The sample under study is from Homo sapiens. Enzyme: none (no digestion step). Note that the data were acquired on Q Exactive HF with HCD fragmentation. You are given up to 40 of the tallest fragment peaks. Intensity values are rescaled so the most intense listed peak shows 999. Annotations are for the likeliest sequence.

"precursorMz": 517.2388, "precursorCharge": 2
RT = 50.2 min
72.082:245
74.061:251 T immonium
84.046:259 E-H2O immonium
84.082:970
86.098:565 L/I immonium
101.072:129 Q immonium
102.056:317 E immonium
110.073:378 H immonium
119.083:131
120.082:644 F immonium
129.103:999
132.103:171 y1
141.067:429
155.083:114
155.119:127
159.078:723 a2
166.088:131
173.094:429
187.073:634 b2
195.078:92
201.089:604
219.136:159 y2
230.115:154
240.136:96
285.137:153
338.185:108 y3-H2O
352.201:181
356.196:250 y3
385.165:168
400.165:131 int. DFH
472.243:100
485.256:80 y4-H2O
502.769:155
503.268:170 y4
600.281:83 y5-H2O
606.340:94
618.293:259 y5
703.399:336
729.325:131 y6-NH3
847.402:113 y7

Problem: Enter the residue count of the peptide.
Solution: A total of 9 residues.

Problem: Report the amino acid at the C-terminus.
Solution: L/I = leucine or isoleucine.

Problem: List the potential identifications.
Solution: GETQDFHSL (very strong, 99%)

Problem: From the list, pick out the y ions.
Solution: y1, y2, y3, y4, y5 and y7.